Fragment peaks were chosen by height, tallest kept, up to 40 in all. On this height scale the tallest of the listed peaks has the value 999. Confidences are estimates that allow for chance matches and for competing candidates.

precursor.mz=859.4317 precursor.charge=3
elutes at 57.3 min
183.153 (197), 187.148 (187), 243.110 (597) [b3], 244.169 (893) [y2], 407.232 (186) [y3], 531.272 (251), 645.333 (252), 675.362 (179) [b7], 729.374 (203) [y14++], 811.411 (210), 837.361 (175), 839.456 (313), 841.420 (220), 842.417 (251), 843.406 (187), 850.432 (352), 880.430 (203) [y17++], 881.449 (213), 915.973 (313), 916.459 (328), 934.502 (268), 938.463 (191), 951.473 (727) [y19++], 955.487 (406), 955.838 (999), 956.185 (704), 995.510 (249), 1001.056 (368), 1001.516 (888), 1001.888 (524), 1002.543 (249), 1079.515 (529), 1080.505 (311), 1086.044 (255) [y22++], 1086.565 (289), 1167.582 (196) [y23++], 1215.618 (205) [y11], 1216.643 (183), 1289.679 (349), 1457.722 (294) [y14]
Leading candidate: GGQYGLVAAC(cam)AAGGQGHAMIVEAYPK (confidence 90%)
Modifications: carbamidomethylation on C10
Molecular formula: C112H174N32O34S2
Monoisotopic mass: 2575.2312 Da
Error: +16.3 ppm
Bonds covered: 8 of 25
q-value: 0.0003
Protein: Trifunctional enzyme subunit beta, mitochondrial (HADHB, P55084)
Protein's organism: Homo sapiens
Cleavage: one end was not made by the enzyme

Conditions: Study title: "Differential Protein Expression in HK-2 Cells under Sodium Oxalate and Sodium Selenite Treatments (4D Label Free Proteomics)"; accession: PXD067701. The sample material stems from Homo sapiens. Sample conditions: strain: HK-2; material: cells; treatment: sodium oxalate. Protease for the digest: trypsin. The instrument in this experiment was Q Exactive; ions were fragmented by HCD.